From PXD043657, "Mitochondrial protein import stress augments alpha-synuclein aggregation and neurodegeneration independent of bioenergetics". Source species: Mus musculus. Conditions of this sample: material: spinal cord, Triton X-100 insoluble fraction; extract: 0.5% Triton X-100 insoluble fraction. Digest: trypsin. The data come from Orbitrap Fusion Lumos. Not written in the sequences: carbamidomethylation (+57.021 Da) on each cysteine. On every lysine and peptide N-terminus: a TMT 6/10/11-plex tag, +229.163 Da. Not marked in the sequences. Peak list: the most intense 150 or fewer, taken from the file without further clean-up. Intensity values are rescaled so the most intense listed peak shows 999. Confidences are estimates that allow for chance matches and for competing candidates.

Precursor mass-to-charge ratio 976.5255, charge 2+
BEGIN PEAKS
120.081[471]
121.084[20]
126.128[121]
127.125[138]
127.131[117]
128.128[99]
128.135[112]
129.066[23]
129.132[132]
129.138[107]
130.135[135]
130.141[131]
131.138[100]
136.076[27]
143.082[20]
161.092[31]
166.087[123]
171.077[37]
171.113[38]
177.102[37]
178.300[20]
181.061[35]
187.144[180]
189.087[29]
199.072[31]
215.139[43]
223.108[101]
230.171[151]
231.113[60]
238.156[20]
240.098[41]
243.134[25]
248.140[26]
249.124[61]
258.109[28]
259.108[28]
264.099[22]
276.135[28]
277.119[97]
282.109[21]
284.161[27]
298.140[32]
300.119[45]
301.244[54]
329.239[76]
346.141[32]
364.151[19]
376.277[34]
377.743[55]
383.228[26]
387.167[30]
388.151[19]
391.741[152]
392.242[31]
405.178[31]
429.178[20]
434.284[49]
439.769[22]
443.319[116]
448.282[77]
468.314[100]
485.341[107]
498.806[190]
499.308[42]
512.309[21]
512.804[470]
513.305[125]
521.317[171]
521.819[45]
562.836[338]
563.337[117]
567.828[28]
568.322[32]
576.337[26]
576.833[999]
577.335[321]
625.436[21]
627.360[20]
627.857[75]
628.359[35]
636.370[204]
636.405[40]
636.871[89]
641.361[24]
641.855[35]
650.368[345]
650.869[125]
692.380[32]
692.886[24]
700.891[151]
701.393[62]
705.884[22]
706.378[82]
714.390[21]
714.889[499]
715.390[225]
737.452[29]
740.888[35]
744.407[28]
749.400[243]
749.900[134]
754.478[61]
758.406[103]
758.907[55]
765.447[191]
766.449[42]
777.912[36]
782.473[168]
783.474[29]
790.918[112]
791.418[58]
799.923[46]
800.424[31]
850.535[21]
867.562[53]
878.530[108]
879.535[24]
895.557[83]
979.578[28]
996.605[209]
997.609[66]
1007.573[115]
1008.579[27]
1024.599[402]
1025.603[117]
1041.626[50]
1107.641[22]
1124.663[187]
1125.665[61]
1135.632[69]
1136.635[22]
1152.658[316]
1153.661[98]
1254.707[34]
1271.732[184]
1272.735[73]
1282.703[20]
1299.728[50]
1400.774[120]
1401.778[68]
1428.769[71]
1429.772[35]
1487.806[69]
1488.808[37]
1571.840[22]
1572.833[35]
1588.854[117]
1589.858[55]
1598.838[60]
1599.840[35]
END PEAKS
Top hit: VRPAELEQFESTIGF 99%
Molecular formula: C86[13C]4H139N20[15N]O27
Calculated mass: 1951.0254 Da
Precursor mass error: +5.7 ppm
Matched intensity: 75%
Bonds covered: 11 of 14
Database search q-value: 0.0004
Species: Mus musculus
Precursor neutral mass: 1951.036 Da
Order taken from the database: P3-E5, T12-I13
Fragment ions: 120.08: imm(F); 121.08: imm(F) 13C; 126.13: reporter ion; 127.13: reporter ion; 127.13: reporter ion; 128.13: reporter ion; 128.14: reporter ion; 129.13: reporter ion; 129.14: reporter ion; 130.14: reporter ion; 130.14: reporter ion; 131.14: reporter ion; 161.09: internal ST-CO; 166.09: y1; 171.08: internal ST-H2O; 171.11: internal IG; 187.14: internal TI-CO; 189.09: internal ST; 215.14: internal TI; 223.11: y2; 230.17: intact tag; 240.10: internal EQ-H2O; 243.13: internal EL; 248.14: internal QF-CO; 249.12: internal FE-CO; 258.11: internal EQ; 259.11: internal FE-H2O; 276.14: internal QF; 277.12: internal FE; 298.14: internal PAE; 301.24: a1; 329.24: b1; 346.14: internal FES-H2O; 364.15: internal FES; 387.17: internal EQF-H2O; 405.18: internal EQF; 468.31: b2-NH3; 485.34: b2; 512.80: b7++; 513.31: b7++ 13C; 567.83: b8-H2O++; 568.32: b8-NH3++; 576.83: b8++; 577.34: b8++ 13C; 636.41: b4-NH3; 641.36: b9-H2O++; 641.86: b9-NH3++; 650.37: b9++; 650.87: b9++ 13C; 705.88: b10-H2O++; 706.38: b10-NH3++; 714.89: b10++; 715.39: b10++ 13C; 749.40: b11-H2O++; 749.90: b11-H2O++ 13C; 754.48: a5; 758.41: b11++; 758.91: b11++ 13C; 765.45: b5-NH3; 766.45: b5-NH3 13C; 782.47: b5; 783.47: b5 13C; 799.92: b12-H2O++; 800.42: b12-H2O++ 13C; 867.56: a6; 878.53: b6-NH3; 879.54: b6-NH3 13C; 895.56: b6; 996.61: a7; 997.61: a7 13C; 1007.57: b7-NH3; 1008.58: b7-NH3 13C; 1024.60: b7; 1025.60: b7 13C; 1124.66: a8; 1125.67: a8 13C; 1135.63: b8-NH3; 1136.64: b8-NH3 13C; 1152.66: b8; 1153.66: b8 13C; 1271.73: a9; 1272.74: a9 13C; 1282.70: b9-NH3; 1299.73: b9; 1400.77: a10; 1401.78: a10 13C; 1428.77: b10; 1429.77: b10 13C; 1598.84: b12-H2O; 1599.84: b12-H2O 13C